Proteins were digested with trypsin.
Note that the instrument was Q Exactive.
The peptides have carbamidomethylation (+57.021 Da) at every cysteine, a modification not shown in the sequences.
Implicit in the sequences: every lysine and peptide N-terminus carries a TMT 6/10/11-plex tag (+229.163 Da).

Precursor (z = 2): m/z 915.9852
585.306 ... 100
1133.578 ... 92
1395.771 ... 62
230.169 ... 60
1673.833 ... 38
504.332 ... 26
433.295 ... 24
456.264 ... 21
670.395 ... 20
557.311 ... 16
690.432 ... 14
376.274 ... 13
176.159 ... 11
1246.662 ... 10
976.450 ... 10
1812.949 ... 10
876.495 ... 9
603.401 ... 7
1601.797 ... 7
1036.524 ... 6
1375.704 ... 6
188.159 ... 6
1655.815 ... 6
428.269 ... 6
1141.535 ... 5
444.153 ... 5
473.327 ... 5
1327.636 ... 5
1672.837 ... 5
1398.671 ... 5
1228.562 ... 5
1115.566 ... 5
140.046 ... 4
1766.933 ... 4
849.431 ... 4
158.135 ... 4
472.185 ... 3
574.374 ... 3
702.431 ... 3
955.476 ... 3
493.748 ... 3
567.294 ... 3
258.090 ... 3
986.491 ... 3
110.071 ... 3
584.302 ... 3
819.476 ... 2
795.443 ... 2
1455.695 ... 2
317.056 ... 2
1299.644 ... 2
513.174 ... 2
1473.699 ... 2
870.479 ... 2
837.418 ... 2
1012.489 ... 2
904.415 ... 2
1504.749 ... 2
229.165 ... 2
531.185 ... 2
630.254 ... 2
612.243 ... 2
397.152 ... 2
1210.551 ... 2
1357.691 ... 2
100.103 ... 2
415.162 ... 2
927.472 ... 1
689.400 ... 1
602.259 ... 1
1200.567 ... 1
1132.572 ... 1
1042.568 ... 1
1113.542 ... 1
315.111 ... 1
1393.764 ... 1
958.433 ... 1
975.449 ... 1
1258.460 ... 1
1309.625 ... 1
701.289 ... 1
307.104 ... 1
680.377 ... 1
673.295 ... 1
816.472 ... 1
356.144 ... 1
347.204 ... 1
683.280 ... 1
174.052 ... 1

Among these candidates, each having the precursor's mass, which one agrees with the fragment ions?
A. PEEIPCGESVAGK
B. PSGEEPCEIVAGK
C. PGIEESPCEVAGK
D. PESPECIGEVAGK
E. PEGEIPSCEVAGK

A - PEEIPCGESVAGK. Count of matched b and y ions: 23 for A, 9 for B, 9 for C, 11 for D and 11 for E.

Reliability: 99%
Annotated peaks: b3 585.31, y9 1133.58, cleaved tag 230.17, y3 504.33, y2 433.30, b2 456.26, a3 557.31, y5 690.43, y1 376.27, y10 1246.66, y7 876.50, y4 603.40, y8 1036.52, y11 1375.70, a2 428.27, b8 1141.54, int. PCGE 444.15, b10 1327.64, b11 1398.67, b9 1228.56, y9-H2O 1115.57, b6 955.48, y9++ 567.29, int. PC 258.09, y6 819.48, b5 795.44, b12 1455.70, a10 1299.64, b7 1012.49, y12 1504.75, int. PCGES 531.19, int. PCGESV 630.25, b9-H2O 1210.55, y11-H2O 1357.69, a6 927.47, a9 1200.57, a8 1113.54, int. PCG 315.11, b10-H2O 1309.63, b4-H2O 680.38